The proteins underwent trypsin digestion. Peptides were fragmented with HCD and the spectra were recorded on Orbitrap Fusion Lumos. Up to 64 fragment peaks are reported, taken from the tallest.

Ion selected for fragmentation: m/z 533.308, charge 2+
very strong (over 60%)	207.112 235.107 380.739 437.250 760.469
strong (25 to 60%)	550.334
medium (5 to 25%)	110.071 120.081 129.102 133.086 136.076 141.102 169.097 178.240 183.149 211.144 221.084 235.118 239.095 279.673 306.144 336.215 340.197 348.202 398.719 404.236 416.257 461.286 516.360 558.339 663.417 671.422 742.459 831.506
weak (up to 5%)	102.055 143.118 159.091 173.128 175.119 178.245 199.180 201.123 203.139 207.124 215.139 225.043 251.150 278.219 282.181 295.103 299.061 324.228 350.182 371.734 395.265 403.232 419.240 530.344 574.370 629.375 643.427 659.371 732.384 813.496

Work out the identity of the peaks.
imm H 110.071, imm F 120.081, internal AP-CO 141.102, internal AP 169.097, internal PI-CO 183.149, y2 203.139, a2 207.112, internal PH-CO 207.124, internal PI 211.144, b2 235.107, internal PH 235.118, internal HL 251.150, internal API 282.181, b3 306.144, internal PIL 324.228, y3 340.197, internal LPH 348.202, y7 2+ 380.739, internal APIL 395.265, y8 2+ 416.257, y4-H2O 419.240, y4 437.250, internal ILPH 461.286, y5 550.334, internal PILPH 558.339, y6 663.417, internal PILPHL 671.422, y7 760.469, y8 831.506

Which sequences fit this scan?
SFAPILPHLA
Est. probability: 0.99

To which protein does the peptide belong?
Isoleucine--tRNA ligase, mitochondrial (IARS2, Q9NSE4), residues 833 to 842.

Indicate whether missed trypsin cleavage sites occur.
No site was missed.